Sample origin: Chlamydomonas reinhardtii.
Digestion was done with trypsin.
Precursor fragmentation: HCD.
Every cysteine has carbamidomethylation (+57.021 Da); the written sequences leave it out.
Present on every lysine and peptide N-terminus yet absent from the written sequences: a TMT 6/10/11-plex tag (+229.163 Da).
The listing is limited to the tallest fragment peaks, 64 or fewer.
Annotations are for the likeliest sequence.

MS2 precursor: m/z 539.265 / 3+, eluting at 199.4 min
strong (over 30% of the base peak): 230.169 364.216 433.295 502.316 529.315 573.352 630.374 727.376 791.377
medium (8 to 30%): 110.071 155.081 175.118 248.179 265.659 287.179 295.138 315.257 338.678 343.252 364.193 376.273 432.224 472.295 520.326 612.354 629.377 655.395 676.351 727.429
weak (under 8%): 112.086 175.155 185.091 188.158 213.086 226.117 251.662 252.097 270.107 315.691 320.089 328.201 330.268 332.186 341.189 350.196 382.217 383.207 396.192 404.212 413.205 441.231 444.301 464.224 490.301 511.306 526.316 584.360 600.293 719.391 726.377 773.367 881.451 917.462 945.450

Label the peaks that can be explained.
376.273 y1, 433.295 y2, 600.293 y3, 413.205 y6++, 343.252 b1, 472.295 b2, 529.315 b3, 676.351 b4, 791.377 b5, 945.450 b7, 502.316 y3-H3PO4, 251.662 y3-H3PO4++, 573.352 y4-H3PO4, 287.179 y4-H3PO4++, 630.374 y5-H3PO4, 315.691 y5-H3PO4++, 727.429 y6-H3PO4, 364.216 y6-H3PO4++, 511.306 b3-H2O, 612.354 b4-CH4SO, 727.376 b5-CH4SO, 773.367 b5-H2O, 881.451 b7-CH4SO, 315.257 a1, 444.301 a2, 917.462 a7, 155.081 internal PG, 185.091 internal DP-CO, 213.086 internal DP, 226.117 internal PGA, 270.107 internal DPG, 320.089 internal GM[Oxidation]D, 230.169 intact tag

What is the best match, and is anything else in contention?
LEGM[Oxidation]DPGAS[Phospho]GK
Est. probability: 99%

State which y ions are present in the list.
y1, y2, y3 and y6.

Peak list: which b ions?
b1, b2, b3, b4, b5 and b7.

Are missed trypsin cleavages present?
Missed cleavages: none.